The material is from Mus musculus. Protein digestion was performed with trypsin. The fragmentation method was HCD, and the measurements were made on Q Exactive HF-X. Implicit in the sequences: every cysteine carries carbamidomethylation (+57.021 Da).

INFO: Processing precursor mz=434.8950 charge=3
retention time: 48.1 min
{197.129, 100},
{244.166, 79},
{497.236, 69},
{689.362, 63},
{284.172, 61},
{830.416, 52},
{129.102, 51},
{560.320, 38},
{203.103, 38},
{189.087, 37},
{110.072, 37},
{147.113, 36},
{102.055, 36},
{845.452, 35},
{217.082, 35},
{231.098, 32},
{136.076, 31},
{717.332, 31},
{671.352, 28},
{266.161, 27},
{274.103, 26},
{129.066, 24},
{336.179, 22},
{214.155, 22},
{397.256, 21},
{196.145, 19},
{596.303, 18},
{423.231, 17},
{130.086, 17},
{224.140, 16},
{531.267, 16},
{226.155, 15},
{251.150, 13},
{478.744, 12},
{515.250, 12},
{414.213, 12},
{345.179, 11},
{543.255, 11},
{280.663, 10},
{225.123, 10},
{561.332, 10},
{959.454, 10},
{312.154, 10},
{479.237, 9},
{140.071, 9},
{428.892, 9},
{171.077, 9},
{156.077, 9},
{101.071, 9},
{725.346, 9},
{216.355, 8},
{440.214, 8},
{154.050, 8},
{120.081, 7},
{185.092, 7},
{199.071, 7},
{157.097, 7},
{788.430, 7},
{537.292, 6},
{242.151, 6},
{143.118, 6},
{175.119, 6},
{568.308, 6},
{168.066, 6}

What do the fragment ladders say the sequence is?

Precursor m/z = 434.8950, charge = 3+, neutral mass = 1301.663 Da.

y ladder from the C-terminus, baseline water + proton = 19.018:
y1 147.113: +128.095 = K
y2 284.172: +137.059 = H
y3 397.256: +113.084 = L/I
y4 560.320: +163.064 = Y
y5 689.362: +129.042 = E
y6 788.430: +99.068 = V
y7 845.452: +57.022 = G
Taking the last y ion from MH+ leaves 457.22 = a stretch of undetermined residues

Reading from the N-terminal end, the b series starts at a proton (1.007):
b2 242.151: +241.144 = maybe L/I + Q; order not shown
b? 515.250: +273.099 = maybe C(+57.02) + L/I, or S + W; order not shown

Between the cleavages of b 242.151 and y 845.452, by the precursor mass: 216.07 = maybe D + T, or E + S; order not shown

So far the sequence reads (241.144 Da)(216.07 Da)GVEYLHK, with masses in place of the unread parts. Read L as L or I.

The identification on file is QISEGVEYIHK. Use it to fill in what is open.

QI accounts for the 241.144 gap (calc. 241.143).
SE accounts for the 216.07 gap (calc. 216.075).
Total: 1301.662 Da calculated, 1301.663 Da from the precursor.

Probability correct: 0.99
Annotated peaks:
147.11: y1
284.17: y2
397.26: y3
560.32: y4
280.66: y4++
689.36: y5
788.43: y6
845.45: y7
423.23: y7++
531.27: y9++
242.15: b2
515.25: b5
129.10: y1-H2O
130.09: y1-NH3
266.16: y2-H2O
671.35: y5-H2O
336.18: y5-H2O++
478.74: y8-H2O++
479.24: y8-NH3++
224.14: b2-H2O
225.12: b2-NH3
312.15: b3-NH3
440.21: b4-H2O
497.24: b5-H2O
596.30: b6-H2O
725.35: b7-H2O
101.07: a1
214.16: a2
428.89: precursor-H2O+++
157.10: internal GV
189.09: internal SE-CO
199.07: internal SE-H2O
217.08: internal SE
251.15: internal IH
274.10: internal SEG
414.21: internal YIH
543.26: internal EYIH
102.06: Imm-E
110.07: Imm-H
136.08: Imm-Y